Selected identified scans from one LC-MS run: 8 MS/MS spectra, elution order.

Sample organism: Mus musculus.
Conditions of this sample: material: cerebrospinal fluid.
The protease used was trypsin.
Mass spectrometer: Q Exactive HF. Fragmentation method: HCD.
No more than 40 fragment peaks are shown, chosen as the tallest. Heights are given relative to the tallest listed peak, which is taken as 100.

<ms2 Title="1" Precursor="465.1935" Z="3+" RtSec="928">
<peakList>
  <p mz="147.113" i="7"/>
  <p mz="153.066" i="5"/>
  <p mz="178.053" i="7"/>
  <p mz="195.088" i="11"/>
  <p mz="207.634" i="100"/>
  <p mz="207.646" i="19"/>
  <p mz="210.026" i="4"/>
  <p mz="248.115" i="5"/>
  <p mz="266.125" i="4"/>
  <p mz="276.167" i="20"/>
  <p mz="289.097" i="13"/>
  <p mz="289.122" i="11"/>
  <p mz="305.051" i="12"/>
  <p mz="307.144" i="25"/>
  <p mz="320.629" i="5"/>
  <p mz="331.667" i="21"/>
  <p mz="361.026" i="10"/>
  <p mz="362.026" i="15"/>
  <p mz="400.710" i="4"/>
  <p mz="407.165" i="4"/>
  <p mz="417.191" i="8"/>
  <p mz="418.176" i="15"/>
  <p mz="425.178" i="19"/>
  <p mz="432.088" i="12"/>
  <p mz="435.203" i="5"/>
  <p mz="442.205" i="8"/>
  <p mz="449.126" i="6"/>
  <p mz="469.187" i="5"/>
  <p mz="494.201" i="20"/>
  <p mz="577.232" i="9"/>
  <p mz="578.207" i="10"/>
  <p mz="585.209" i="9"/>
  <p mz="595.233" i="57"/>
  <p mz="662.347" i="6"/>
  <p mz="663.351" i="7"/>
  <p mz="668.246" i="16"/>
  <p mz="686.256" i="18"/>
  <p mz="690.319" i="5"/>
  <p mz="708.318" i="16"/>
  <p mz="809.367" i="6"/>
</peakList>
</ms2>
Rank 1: HGTEC(+57.02)TLC(+57.02)QC(+57.02)K 99%
Matched intensity: 42%
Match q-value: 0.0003
Protein: Protein kinase C-binding protein NELL2 (Nell2, Q61220)
Observed mass: 1392.559 Da
Matched peaks: 147.11 is y1, 307.14 is y2, 435.20 is y3, 595.23 is y4, 708.32 is y5, 809.37 is y6, 195.09 is b2, 425.18 is b4, 585.21 is b5, 686.26 is b6, 417.19 is y3-H2O, 418.18 is y3-NH3, 578.21 is y4-NH3, 407.17 is b4-H2O, 668.25 is b6-H2O, 449.13 is internal C(+57.02)QC(+57.02)

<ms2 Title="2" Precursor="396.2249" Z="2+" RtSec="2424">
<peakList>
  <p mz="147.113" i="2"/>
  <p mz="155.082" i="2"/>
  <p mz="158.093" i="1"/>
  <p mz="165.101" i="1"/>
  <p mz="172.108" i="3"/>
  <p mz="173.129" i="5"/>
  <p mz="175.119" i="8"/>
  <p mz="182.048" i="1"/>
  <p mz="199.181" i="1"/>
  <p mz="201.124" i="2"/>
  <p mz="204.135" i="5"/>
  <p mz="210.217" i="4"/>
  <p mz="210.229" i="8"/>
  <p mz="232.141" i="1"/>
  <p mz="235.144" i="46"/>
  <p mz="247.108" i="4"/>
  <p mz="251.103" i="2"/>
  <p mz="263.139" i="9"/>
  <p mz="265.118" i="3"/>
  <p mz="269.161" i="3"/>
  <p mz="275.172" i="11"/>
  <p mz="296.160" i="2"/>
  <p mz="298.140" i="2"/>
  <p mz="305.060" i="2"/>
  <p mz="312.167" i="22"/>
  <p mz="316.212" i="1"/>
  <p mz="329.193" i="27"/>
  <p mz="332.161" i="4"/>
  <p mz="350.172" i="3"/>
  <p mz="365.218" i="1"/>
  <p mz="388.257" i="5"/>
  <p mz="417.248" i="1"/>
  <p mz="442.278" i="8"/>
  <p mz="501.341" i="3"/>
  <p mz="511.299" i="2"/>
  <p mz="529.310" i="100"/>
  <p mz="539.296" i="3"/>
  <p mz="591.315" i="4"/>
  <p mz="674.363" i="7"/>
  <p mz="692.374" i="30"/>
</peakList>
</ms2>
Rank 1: VYSLPGR 98%
Matched intensity: 80%
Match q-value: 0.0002
Observed mass: 790.435 Da
Matched peaks: 175.12 is y1, 232.14 is y2, 329.19 is y3, 442.28 is y4, 529.31 is y5, 692.37 is y6, 263.14 is b2, 350.17 is b3, 158.09 is y1-NH3, 312.17 is y3-NH3, 511.30 is y5-H2O, 674.36 is y6-H2O, 332.16 is b3-H2O, 235.14 is a2, 155.08 is internal PG, 173.13 is internal SL-CO, 201.12 is internal SL, 251.10 is internal YS

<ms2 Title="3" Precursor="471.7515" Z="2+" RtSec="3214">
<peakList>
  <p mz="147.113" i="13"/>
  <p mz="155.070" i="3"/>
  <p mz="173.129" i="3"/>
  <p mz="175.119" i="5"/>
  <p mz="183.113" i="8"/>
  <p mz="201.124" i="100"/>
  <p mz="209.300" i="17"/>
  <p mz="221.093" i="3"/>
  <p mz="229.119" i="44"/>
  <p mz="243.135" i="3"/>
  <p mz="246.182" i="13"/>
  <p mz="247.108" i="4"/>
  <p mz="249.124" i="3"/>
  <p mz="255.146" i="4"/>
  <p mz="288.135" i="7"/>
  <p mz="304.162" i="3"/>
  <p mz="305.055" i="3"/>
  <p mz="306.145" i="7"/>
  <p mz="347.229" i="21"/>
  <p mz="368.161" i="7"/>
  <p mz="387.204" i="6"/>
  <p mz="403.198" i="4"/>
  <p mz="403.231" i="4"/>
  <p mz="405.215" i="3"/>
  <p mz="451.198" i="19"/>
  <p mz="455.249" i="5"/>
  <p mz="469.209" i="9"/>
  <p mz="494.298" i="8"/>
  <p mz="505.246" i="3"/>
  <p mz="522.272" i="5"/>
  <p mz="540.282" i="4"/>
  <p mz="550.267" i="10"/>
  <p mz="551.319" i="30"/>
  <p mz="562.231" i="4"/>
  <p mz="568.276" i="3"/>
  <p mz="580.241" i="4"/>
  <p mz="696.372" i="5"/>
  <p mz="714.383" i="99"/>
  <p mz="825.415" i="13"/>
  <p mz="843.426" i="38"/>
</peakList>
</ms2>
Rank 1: VEYGFTVK 99%
Matched intensity: 77%
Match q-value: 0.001
Observed mass: 941.488 Da
Matched peaks: 147.11 is y1, 246.18 is y2, 347.23 is y3, 494.30 is y4, 551.32 is y5, 714.38 is y6, 843.43 is y7, 229.12 is b2, 696.37 is y6-H2O, 825.42 is y7-H2O, 201.12 is a2, 221.09 is internal YG, 249.12 is internal FT, 288.14 is internal GFT-H2O, 306.15 is internal GFT, 368.16 is internal YGF, 405.22 is internal GFTV, 469.21 is internal YGFT

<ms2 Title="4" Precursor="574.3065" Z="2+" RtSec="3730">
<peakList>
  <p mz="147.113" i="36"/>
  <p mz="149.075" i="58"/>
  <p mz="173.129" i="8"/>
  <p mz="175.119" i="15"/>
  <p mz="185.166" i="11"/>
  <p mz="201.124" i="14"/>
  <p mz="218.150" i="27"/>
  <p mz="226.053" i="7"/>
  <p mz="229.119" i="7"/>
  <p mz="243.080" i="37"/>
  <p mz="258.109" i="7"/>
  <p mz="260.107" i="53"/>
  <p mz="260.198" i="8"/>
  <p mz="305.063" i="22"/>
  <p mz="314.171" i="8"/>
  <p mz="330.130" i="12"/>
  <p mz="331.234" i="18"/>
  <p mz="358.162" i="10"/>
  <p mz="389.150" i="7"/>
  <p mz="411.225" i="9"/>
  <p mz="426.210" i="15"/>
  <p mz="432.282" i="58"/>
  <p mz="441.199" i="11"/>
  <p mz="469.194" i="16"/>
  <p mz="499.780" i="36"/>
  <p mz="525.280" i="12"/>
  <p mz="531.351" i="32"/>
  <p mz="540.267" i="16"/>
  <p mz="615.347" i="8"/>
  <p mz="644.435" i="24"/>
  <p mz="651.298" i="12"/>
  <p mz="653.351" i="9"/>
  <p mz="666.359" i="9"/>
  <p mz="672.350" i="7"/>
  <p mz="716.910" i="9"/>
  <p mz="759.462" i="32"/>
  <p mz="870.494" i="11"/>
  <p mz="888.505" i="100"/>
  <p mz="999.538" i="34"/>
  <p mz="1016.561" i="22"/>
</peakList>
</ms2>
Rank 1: MQEDLVTLAK 99%
Matched intensity: 67%
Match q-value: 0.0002
Protein: Voltage-dependent calcium channel subunit alpha-2/delta-1 (Cacna2d1, O08532)
Observed mass: 1146.598 Da
Matched peaks: 147.11 is y1, 218.15 is y2, 331.23 is y3, 432.28 is y4, 531.35 is y5, 644.44 is y6, 759.46 is y7, 888.51 is y8, 1016.56 is y9, 260.11 is b2, 389.15 is b3, 201.12 is y2-NH3, 870.49 is y8-H2O, 999.54 is y9-NH3, 499.78 is y9-H2O 2+, 243.08 is b2-NH3, 229.12 is internal DL, 258.11 is internal QE, 358.16 is internal EDL

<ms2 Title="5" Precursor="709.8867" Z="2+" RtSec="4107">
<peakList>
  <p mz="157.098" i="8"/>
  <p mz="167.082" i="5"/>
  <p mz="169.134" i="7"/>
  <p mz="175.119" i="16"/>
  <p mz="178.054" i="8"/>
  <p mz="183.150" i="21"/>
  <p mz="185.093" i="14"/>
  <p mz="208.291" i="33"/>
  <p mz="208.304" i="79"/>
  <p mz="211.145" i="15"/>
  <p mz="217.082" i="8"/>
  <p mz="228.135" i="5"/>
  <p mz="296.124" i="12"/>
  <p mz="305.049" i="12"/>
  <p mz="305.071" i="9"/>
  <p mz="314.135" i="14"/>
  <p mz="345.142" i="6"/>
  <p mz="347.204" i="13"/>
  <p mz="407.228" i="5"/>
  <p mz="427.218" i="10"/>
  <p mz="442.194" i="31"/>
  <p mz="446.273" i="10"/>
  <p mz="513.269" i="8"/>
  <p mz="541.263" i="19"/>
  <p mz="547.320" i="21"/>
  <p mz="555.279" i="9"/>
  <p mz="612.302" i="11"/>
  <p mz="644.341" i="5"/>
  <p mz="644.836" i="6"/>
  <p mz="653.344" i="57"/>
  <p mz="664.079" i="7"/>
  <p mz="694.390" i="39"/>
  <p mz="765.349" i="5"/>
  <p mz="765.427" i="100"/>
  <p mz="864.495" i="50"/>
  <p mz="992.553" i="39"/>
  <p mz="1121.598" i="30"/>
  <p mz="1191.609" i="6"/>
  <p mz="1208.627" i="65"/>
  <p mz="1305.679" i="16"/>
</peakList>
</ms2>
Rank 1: IPSEQVAFTVTAR 99%
Matched intensity: 79%
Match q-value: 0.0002
Protein: Cadherin-4 (Cdh4, P39038)
Observed mass: 1417.759 Da
Matched peaks: 175.12 is y1, 347.20 is y3, 446.27 is y4, 547.32 is y5, 694.39 is y6, 765.43 is y7, 864.50 is y8, 992.55 is y9, 1121.60 is y10, 1208.63 is y11, 1305.68 is y12, 653.34 is y12 2+, 211.15 is b2, 427.22 is b4, 555.28 is b5, 1191.61 is y11-NH3, 644.34 is y12-H2O 2+, 644.84 is y12-NH3 2+, 183.15 is a2, 157.10 is internal PS-CO, 167.08 is internal PS-H2O, 185.09 is internal PS, 217.08 is internal SE, 228.14 is internal QV, 296.12 is internal PSE-H2O, 314.14 is internal PSE, 345.14 is internal SEQ, 442.19 is internal PSEQ, 541.26 is internal PSEQV, 612.30 is internal PSEQVA

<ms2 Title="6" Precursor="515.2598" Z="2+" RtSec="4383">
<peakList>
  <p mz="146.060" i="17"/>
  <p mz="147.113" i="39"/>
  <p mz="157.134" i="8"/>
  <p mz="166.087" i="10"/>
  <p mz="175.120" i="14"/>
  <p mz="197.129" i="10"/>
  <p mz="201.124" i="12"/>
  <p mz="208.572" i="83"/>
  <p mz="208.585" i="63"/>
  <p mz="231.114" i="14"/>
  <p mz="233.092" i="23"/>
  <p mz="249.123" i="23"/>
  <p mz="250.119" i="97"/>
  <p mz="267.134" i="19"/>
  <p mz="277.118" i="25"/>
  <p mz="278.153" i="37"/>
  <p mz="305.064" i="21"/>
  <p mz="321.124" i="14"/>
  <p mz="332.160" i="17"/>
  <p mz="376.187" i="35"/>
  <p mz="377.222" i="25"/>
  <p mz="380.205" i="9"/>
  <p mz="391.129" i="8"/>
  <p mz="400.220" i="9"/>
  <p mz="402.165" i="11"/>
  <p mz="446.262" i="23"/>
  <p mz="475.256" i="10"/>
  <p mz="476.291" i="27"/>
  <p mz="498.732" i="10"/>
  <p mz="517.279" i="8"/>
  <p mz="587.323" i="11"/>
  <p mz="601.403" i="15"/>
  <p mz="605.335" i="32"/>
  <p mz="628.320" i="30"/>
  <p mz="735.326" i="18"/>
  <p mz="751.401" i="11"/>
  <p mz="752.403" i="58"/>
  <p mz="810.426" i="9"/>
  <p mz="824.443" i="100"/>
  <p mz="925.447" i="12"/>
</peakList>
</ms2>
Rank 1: NYFEVVMK 99%
Matched intensity: 36%
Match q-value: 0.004
Observed mass: 1028.505 Da
Matched peaks: 147.11 is y1, 278.15 is y2, 377.22 is y3, 476.29 is y4, 605.34 is y5, 752.40 is y6, 587.32 is y5-H2O, 250.12 is a2, 376.19 is internal FEV, 475.26 is internal FEVV

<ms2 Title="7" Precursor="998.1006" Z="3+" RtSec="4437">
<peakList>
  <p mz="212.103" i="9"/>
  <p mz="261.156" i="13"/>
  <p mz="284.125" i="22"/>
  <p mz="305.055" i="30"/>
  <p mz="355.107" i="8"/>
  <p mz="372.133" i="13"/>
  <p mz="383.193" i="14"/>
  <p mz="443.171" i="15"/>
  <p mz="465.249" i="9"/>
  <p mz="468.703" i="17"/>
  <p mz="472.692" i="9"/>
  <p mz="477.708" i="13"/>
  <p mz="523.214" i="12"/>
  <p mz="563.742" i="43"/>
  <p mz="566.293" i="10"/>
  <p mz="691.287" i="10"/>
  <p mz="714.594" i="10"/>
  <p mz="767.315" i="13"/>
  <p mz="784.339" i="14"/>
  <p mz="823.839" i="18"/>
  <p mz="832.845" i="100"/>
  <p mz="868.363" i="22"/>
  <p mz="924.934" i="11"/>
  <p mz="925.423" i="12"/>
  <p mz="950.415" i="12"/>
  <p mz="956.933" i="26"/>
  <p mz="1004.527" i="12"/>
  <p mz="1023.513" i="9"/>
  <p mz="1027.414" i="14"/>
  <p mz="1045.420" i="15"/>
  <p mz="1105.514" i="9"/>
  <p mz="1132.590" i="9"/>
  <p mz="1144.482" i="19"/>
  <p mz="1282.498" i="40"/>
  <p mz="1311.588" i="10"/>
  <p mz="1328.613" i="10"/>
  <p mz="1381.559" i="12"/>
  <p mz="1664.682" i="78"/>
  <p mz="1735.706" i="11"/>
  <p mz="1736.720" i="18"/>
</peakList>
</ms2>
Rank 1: NPC(+57.02)ANGGLC(+57.02)TVLAPGEVGC(+57.02)DC(+57.02)SHTGFGGK 95%
Matched intensity: 71%
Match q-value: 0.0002
Observed mass: 2991.280 Da
Matched peaks: 261.16 is y3, 465.25 is y5, 566.29 is y6, 950.42 is y9, 1282.50 is y12, 1381.56 is y13, 691.29 is y13 2+, 1664.68 is y16, 832.85 is y16 2+, 1735.71 is y17, 868.36 is y17 2+, 212.10 is b2, 372.13 is b3, 443.17 is b4, 784.34 is b8, 1045.42 is b10, 1144.48 is b11, 1328.61 is b13, 823.84 is y16-H2O 2+, 355.11 is b3-NH3, 767.32 is b8-NH3, 1027.41 is b10-H2O, 1311.59 is b13-NH3, 284.13 is internal PGE, 383.19 is internal PGEV, 1736.72 is y17 iso1

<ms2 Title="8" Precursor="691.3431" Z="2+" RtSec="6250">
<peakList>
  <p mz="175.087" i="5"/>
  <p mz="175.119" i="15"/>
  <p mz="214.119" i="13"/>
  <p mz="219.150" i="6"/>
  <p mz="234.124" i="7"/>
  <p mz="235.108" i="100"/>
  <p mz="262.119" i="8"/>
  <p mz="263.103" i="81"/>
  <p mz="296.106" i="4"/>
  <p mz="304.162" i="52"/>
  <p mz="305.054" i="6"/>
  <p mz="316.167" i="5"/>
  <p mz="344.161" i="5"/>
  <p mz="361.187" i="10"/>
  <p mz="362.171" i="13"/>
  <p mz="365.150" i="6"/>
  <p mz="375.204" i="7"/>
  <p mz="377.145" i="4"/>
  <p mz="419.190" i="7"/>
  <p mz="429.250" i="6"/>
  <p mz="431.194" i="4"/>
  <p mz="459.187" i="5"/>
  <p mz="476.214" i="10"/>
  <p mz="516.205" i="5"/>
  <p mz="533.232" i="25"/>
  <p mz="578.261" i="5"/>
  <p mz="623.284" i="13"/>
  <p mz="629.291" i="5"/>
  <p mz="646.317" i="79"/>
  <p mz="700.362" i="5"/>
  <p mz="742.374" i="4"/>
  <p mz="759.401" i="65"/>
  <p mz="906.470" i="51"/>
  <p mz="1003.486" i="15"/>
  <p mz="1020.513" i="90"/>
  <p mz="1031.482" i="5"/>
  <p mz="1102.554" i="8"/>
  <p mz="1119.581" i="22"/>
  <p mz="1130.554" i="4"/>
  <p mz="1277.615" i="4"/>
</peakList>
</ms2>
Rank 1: DFVNFILNDER 99%
Matched intensity: 91%
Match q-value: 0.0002
Protein: Glucosaminyl (N-acetyl) transferase 2 (I blood group) (Gcnt2, Q7TPQ8)
Observed mass: 1380.672 Da
Matched peaks: 175.12 is y1, 304.16 is y2, 419.19 is y3, 533.23 is y4, 646.32 is y5, 759.40 is y6, 906.47 is y7, 1020.51 is y8, 1119.58 is y9, 263.10 is b2, 362.17 is b3, 476.21 is b4, 623.28 is b5, 516.21 is y4-NH3, 629.29 is y5-NH3, 742.37 is y6-NH3, 1003.49 is y8-NH3, 1102.55 is y9-NH3, 344.16 is b3-H2O, 459.19 is b4-NH3, 235.11 is a2, 214.12 is internal VN, 234.12 is internal NF-CO, 262.12 is internal NF, 361.19 is internal FVN, 375.20 is internal NFI